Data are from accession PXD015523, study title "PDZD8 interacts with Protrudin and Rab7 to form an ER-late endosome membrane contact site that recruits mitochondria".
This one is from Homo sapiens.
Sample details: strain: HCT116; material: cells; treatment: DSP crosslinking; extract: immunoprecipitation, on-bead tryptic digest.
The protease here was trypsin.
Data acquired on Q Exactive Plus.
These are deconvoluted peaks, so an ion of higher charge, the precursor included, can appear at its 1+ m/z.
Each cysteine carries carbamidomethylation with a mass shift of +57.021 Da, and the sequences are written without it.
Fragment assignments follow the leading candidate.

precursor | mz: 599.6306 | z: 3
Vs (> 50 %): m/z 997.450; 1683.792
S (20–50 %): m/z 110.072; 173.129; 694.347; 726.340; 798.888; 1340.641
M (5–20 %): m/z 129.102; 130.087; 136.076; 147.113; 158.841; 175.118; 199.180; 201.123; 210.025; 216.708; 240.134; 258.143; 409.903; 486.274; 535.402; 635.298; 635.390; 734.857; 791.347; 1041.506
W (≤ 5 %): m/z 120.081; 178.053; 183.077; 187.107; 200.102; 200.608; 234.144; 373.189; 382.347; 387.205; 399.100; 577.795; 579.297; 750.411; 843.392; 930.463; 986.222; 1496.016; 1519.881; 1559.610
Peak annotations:
  175.118 y1
  791.347 y7
  1041.506 y9
  577.795 y10^2
  635.298 y11^2
  1340.641 y12
  734.857 y13^2
  798.888 y15^2
  1683.792 y16
  201.123 b2
  258.143 b3
  726.340 y13-17^2
  240.134 b3-18
  173.129 a2
  200.102 int AQ
  110.072 imm. H
Candidate: LSGAQADLHIEDGDSIR
Confidence: firm, 99%
Other possibilities: -
PTMs: none
Chemical formula: C74H121N23O29
Theoretical neutral mass: 1795.8701 Da
Precursor mass error: -0.0 ppm
Explained intensity: 51%
Protein: Persulfide dioxygenase ETHE1, mitochondrial (ETHE1, O95571)
Species: Homo sapiens
Measured neutral mass: 1795.870 Da